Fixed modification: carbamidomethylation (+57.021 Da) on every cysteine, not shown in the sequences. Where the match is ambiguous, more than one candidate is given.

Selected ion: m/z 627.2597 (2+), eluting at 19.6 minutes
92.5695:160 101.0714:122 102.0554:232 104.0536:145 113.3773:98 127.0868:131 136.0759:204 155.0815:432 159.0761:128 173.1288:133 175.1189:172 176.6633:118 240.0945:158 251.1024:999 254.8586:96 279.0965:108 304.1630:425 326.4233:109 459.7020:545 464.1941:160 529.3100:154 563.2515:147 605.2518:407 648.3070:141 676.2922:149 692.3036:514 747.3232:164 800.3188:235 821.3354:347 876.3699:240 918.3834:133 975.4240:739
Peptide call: DYGPEEVCER
Probability correct: 99%
Chemical formula: C51H76N14O21S
Calculated mass: 1252.5030 Da
Precursor mass error: +1.5 ppm
Intensity explained: 66%
Species: Homo sapiens
Residues the ladder does not order: D1-Y2
Explained peaks: 102.0554 immonium E; 127.0868 GP-CO internal; 136.0759 immonium Y; 155.0815 GP internal; 175.1189 y1; 251.1024 a2; 279.0965 b2; 304.1630 y2; 459.7020 y7(2+); 464.1941 y3; 563.2515 y4; 692.3036 y5; 821.3354 y6; 918.3834 y7; 975.4240 y8

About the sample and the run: Derived from Homo sapiens. Experimental condition: run type: fraction series; strain: Hep3B; material: cells; health: hepatocellular carcinoma; method: Q Exactive, data-dependent LC-MS/MS; fraction: fraction 10. MS/MS fragmentation: HCD.